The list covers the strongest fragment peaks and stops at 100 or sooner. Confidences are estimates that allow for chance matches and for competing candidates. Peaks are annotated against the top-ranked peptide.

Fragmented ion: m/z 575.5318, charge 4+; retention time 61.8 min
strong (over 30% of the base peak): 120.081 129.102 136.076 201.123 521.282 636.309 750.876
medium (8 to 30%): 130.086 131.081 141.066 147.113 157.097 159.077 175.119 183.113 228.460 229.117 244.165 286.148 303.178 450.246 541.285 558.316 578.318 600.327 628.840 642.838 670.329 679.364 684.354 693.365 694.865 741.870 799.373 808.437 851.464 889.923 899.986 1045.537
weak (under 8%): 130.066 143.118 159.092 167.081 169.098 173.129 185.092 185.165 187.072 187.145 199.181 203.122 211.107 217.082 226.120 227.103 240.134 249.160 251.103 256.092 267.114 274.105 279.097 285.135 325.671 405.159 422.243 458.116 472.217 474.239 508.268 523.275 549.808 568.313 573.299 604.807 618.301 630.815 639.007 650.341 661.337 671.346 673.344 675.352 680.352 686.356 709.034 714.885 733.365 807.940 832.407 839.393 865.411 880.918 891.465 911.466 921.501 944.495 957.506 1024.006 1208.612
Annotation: 175.12 (y1), 303.18 (y2), 450.25 (y3), 521.28 (y4), 636.31 (y5), 799.37 (y6), 286.15 (b2), 472.22 (b4), 285.14 (b5++), 549.81 (b9++), 578.32 (b10++), 642.84 (b11++), 693.37 (b12++), 750.88 (b13++), 832.41 (b14++), 889.92 (b15++), 618.30 (y5-H2O), 684.35 (b12-H2O++), 741.87 (b13-H2O++), 880.92 (b15-H2O++), 159.08 (int. GE-CO), 187.07 (int. GE), 217.08 (int. TD), 227.10 (int. EP), 251.10 (int. DY-CO), 279.10 (int. DY), 120.08 (Imm-F), 136.08 (Imm-Y)
Proposed peptide: ERGEPIRLFGETDYDAFQR (prob. 0.99)
Calculated mass: 2298.1029 Da | Precursor mass error: -2.1 ppm | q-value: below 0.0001 | From protein: Pre-mRNA-splicing factor 18 (PRPF18, Q99633) | Protein positions: 90-108 | Measured neutral mass: 2298.098 Da

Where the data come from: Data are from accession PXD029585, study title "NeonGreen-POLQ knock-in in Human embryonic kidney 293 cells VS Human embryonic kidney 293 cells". Species of origin: Homo sapiens. Sample conditions: strain: HEK-293T; material: nuclear extract; extract: mNeonGreen-Trap immunoprecipitation. enzyme=trypsin. Fragmentation was carried out by HCD, with Orbitrap Exploris 480 as the instrument.